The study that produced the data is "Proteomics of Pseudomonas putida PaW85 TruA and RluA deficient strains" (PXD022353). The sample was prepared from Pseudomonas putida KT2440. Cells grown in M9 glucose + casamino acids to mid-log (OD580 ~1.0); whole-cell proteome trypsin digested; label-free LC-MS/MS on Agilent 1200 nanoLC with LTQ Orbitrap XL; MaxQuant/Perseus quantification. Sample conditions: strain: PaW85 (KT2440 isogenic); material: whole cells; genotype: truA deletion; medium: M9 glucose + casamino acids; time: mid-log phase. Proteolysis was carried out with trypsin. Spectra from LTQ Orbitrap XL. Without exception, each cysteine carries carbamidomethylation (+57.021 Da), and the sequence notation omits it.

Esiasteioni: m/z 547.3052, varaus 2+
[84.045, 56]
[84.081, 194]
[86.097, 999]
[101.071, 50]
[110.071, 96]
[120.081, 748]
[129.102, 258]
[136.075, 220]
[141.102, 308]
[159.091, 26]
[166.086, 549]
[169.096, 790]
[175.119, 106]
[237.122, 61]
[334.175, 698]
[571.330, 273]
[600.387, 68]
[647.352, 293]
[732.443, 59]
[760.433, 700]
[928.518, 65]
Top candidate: KYQGAVLPAF
Posterior probability: 90%
Competing matches: n/a
Precursor error: -0.9 ppm
Backbone bonds with an ion: 4 of 9
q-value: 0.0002
Protein: NLPA lipoprotein (plpB, Q88CL5)
Position in protein: 252-261
Taxon: Pseudomonas putida
Measured neutral mass: 1092.596 Da
Peak identities:
mz,ion
84.05,imm Q-NH3
84.08,imm K-NH3
86.10,imm L/I
101.07,imm Q
120.08,imm F
136.08,imm Y
141.10,internal PA-CO
166.09,y1+
169.10,internal PA
237.12,y2+
334.18,y3+
647.35,b6+
760.43,b7+
928.52,b9+